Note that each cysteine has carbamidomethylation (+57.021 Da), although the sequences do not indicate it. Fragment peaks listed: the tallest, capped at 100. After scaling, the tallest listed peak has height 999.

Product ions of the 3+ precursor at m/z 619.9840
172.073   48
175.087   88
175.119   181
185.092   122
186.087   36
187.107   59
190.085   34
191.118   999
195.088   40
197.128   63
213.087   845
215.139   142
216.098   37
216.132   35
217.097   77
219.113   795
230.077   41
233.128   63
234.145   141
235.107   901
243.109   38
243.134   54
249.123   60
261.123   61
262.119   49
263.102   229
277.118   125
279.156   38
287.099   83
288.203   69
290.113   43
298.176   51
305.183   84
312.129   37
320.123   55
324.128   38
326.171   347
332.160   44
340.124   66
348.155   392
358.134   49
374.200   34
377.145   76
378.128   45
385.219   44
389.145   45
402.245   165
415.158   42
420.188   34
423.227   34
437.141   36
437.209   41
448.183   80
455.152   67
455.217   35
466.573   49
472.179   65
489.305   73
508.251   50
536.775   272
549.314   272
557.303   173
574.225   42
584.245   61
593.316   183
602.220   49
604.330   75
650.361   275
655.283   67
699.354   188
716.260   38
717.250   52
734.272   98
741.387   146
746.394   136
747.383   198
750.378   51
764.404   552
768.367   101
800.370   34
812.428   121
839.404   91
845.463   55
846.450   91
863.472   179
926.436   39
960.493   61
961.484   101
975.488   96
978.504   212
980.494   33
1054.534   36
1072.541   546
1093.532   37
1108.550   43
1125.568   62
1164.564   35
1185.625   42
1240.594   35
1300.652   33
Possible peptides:
  AFELPDLPYAHDALASK | very strong, 99%
Modifications: none
Explained intensity: 39%
Bonds covered: 13 of 16
From protein: Superoxide dismutase (sodB, Q5LQZ2)
Organism: Ruegeria pomeroyi
Observed mass: 1856.930 Da
Residues whose order the peaks leave open: A1-F2, A13-L14, S16-K17
Interpreted peaks:
191.118	a2
216.132	y2-H2O
219.113	b2
234.145	y2
305.183	y3
324.128	int AHD
326.171	int LPD
332.160	int PYA
348.155	b3
455.217	int ELPD
489.305	y5
536.775	y10++
584.245	int PYAHD
593.316	y11++
604.330	y6
655.283	int PYAHDA
699.354	y13++
741.387	y7
747.383	y14-NH3++
812.428	y8
975.488	y9
1054.534	y10-H2O
1072.541	y10
1185.625	y11
1300.652	y12
Probably mixed in: DFGGAGNDFDVNTFNLR, 3+, precursor 620.28. Ions: y1 175.119, b2 263.102, y2 288.203, b3 320.123, b4 377.145, y3 402.245, b5 448.183, y4 549.314, y5 650.361, b8 734.272, y6 764.404, y7 863.472, y8 978.504, y9 1125.568, y10 1240.594

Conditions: Organisms in this study: Alteromonas macleodii and Ruegeria pomeroyi DSS-3. Sample conditions: strain: DSS-3; material: cells; medium: acetate. Protease used: trypsin. Mass spectrometer used: Orbitrap Fusion.